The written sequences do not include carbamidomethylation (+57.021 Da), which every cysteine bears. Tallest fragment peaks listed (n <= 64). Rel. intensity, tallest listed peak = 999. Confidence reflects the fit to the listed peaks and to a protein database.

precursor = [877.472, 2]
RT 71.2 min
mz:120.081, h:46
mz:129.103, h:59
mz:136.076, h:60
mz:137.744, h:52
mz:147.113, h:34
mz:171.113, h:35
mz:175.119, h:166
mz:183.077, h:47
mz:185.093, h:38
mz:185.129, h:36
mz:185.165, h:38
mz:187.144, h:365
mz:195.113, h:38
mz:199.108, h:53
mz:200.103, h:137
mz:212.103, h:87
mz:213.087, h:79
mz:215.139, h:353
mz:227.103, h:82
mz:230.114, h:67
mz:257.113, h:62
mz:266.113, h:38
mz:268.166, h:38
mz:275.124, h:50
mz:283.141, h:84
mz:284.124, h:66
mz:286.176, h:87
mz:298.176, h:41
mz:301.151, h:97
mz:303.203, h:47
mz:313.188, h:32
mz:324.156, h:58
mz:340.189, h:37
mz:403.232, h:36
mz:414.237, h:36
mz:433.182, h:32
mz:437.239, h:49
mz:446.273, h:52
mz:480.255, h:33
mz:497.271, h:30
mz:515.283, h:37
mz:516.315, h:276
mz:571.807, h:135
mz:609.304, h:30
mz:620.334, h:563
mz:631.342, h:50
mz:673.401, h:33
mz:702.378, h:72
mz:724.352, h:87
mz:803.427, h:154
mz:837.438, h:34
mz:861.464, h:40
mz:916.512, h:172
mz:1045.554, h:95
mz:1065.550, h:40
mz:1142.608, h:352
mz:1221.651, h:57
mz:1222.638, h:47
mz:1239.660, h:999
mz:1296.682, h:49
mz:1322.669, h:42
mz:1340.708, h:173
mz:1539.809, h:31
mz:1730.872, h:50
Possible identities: {"TLAQTPPELTADIVER": "99%"}
Mods: none | Explained intensity: 80% | Backbone bonds with an ion: 13 of 15 | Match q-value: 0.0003 | Protein: Cell shape-determining protein MreB (mreB, Q73N07) | Residues: 267-282 | Observed mass: 1752.929 Da
Ion assignments:
m/z 171.113: int. TP-CO
m/z 175.119: y1
m/z 185.129: int. LA
m/z 187.144: a2
m/z 195.113: int. PP
m/z 199.108: int. TP
m/z 200.103: int. AQ
m/z 212.103: int. QT-H2O
m/z 215.139: b2
m/z 227.103: int. PE
m/z 230.114: int. QT
m/z 268.166: b3-H2O
m/z 283.141: int. AQT-H2O
m/z 286.176: b3
m/z 301.151: int. AQT
m/z 313.188: int. LAQ
m/z 324.156: int. PPE
m/z 340.189: int. PEL
m/z 403.232: y3
m/z 414.237: b4
m/z 437.239: int. PPEL
m/z 497.271: b5-H2O
m/z 515.283: b5
m/z 516.315: y4
m/z 571.807: y10++
m/z 620.334: y11++
m/z 631.342: y5
m/z 702.378: y6
m/z 803.427: y7
m/z 916.512: y8
m/z 1045.554: y9
m/z 1142.608: y10
m/z 1221.651: y11-H2O
m/z 1222.638: y11-NH3
m/z 1239.660: y11
m/z 1340.708: y12
m/z 1539.809: y14

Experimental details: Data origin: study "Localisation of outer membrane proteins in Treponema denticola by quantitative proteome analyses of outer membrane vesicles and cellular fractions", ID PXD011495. The sample analysed here came from Treponema denticola ATCC 35405. Recorded for this sample: strain: ATCC 35405. The digest was prepared with trypsin. MS2 spectra: HCD, acquired on Q Exactive.